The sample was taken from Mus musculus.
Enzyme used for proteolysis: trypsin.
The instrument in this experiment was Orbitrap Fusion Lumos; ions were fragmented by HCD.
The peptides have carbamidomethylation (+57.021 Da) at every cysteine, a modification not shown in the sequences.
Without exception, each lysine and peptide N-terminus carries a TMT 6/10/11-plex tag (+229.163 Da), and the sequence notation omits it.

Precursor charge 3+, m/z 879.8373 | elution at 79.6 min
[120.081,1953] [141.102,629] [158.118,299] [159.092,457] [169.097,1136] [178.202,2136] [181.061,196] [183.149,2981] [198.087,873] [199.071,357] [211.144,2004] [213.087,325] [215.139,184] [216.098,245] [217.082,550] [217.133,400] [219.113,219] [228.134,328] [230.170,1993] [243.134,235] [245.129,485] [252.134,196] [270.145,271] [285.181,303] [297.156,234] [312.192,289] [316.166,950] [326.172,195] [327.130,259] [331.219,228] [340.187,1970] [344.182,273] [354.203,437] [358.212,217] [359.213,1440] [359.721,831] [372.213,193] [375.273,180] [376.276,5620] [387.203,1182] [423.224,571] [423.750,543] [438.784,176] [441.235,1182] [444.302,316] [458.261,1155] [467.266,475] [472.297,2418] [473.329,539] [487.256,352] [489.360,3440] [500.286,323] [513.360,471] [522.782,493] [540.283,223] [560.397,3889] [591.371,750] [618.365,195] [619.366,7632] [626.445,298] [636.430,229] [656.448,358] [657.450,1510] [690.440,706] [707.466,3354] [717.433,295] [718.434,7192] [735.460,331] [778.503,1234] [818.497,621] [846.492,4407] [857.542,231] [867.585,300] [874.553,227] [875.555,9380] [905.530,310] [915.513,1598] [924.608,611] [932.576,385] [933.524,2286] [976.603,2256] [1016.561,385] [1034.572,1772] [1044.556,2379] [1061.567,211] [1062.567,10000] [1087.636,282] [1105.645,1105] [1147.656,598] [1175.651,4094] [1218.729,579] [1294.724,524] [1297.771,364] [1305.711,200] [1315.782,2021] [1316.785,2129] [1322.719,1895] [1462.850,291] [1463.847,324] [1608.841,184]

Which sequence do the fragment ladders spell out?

With m/z 879.8373 and charge 3+, the precursor has a neutral mass of 2636.490 Da.

Here is the y series, read from the C-terminus and starting from water plus a proton (19.018):
y1 376.276: +357.258 = K(+229.16)
y2 489.360: +113.084 = L/I
y3 560.397: +71.037 = A
y4 707.466: +147.069 = F
y5 778.503: +71.037 = A
y6 875.555: +97.052 = P
y7 976.603: +101.048 = T
y8 1105.645: +129.042 = E
y9 1218.729: +113.084 = L/I
y10 1315.782: +97.053 = P
y11 1462.850: +147.068 = F
What is left from the last y ion to MH+: 1174.65 = residues not identified by this step

The b series is read from the N-terminus and starts from a proton (1.007):
b1 359.213: +358.206 = E with the terminal +229.16
b2 472.297: +113.084 = L/I
b3 619.366: +147.069 = F
b4 718.434: +99.068 = V
b5 846.492: +128.058 = Q
b6 933.524: +87.032 = S
b7 1062.567: +129.043 = E
b8 1175.651: +113.084 = L/I
b9 1322.719: +147.068 = F

Matched peptide: ELFVQSEIFPLETPAFAIK. Calculated mass: 2636.487 Da. The mass differences alone cannot distinguish L from I.

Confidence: very strong, 99%
Explained peaks:
immonium F: 120.081
internal-PA-CO: 141.102
internal-PA: 169.097
internal-PL-CO: 183.149
internal-QS-H2O: 198.087
internal-SE-H2O: 199.071
internal-PL: 211.144
internal-EI-CO: 215.139
internal-QS: 216.098
internal-SE: 217.082
internal-FP-CO: 217.133
internal-AF: 219.113
internal-VQ: 228.134
whole tag: 230.170
internal-EI: 243.134
internal-FP: 245.129
internal-TPA-H2O: 252.134
internal-TPA: 270.145
internal-PAF: 316.166
internal-LET-H2O: 326.172
a1+: 331.219
internal-PLE: 340.187
internal-LET: 344.182
internal-IFP: 358.212
b1+: 359.213
y1+: 376.276
internal-PAFA: 387.203
internal-PLET: 441.235
a2+: 444.302
b2+: 472.297
internal-EIFP: 487.256
y2+: 489.360
internal-PAFAI: 500.286
y3+: 560.397
a3+: 591.371
b3+: 619.366
y4-NH3+: 690.440
y4+: 707.466
b4+: 718.434
y5+: 778.503
a5+: 818.497
b5+: 846.492
y6+: 875.555
a6+: 905.530
b6-H2O+: 915.513
b6+: 933.524
y7+: 976.603
a7+: 1034.572
b7-H2O+: 1044.556
b7+: 1062.567
y8-H2O+: 1087.636
y8+: 1105.645
a8+: 1147.656
b8+: 1175.651
y9+: 1218.729
a9+: 1294.724
y10-H2O+: 1297.771
y10+: 1315.782
y10+ isotope: 1316.785
b9+: 1322.719
y11+: 1462.850
y11+ isotope: 1463.847